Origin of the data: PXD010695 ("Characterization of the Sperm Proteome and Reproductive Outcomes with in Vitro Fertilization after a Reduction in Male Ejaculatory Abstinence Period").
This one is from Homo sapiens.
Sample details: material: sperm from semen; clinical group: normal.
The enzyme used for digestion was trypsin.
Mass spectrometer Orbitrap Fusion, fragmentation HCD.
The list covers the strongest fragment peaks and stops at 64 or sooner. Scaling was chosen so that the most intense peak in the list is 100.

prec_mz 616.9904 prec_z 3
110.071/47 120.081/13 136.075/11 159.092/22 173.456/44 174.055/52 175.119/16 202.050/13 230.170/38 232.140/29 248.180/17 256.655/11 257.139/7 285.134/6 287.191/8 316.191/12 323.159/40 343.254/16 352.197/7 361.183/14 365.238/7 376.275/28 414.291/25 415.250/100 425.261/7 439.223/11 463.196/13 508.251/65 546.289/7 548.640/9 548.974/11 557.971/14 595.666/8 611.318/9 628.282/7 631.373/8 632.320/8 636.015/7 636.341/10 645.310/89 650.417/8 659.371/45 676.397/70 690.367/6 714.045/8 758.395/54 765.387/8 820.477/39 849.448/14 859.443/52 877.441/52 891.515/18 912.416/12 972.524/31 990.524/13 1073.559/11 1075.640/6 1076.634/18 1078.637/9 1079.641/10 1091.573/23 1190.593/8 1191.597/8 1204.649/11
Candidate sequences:
- (+229.16)-GQPFW(+31.99)LTLHFEGR - probable, 90%
Elemental formula: C84[13C]4H126N21[15N]O22 | Calculated mass: 1847.9522 Da | Precursor error: -1.5 ppm | Bond coverage: 11 of 12 | Source protein: Protein-glutamine gamma-glutamyltransferase 2 (TGM2, P21980) | Location: 36-48 | Precursor neutral mass: 1847.949 Da | Residues the ladder does not order: P3-F4
Ion assignments:
110.071/47 [H immonium] 120.081/13 [F immonium] 136.075/11 [unknown] 159.092/22 [W immonium] 173.456/44 [unknown] 174.055/52 [unknown] 175.119/16 [y_1] 202.050/13 [unknown] 230.170/38 [whole tag] 232.140/29 [y_2] 248.180/17 [unknown] 256.655/11 [unknown] 257.139/7 [HF-28 internal] 285.134/6 [HF internal] 287.191/8 [b_1] 316.191/12 [unknown] 323.159/40 [y_5^2] 343.254/16 [unknown] 352.197/7 [TLH internal] 361.183/14 [y_3] 365.238/7 [unknown] 376.275/28 [unknown] 414.291/25 [unknown] 415.250/100 [b_2] 425.261/7 [unknown] 439.223/11 [unknown] 463.196/13 [PFW(+31.99) internal] 508.251/65 [y_4] 546.289/7 [W(+31.99)LTL internal] 548.640/9 [unknown] 548.974/11 [unknown] 557.971/14 [unknown] 595.666/8 [unknown] 611.318/9 [p-17^3] 628.282/7 [y_5-17] 631.373/8 [a_4] 632.320/8 [unknown] 636.015/7 [unknown] 636.341/10 [unknown] 645.310/89 [y_5] 650.417/8 [unknown] 659.371/45 [b_4] 676.397/70 [unknown] 690.367/6 [unknown] 714.045/8 [unknown] 758.395/54 [y_6] 765.387/8 [unknown] 820.477/39 [unknown] 849.448/14 [a_5] 859.443/52 [y_7] 877.441/52 [b_5] 891.515/18 [unknown] 912.416/12 [unknown] 972.524/31 [y_8] 990.524/13 [b_6] 1073.559/11 [b_7-18] 1075.640/6 [unknown] 1076.634/18 [unknown] 1078.637/9 [unknown] 1079.641/10 [unknown] 1091.573/23 [b_7] 1190.593/8 [y_9] 1191.597/8 [y_9 13C] 1204.649/11 [b_8]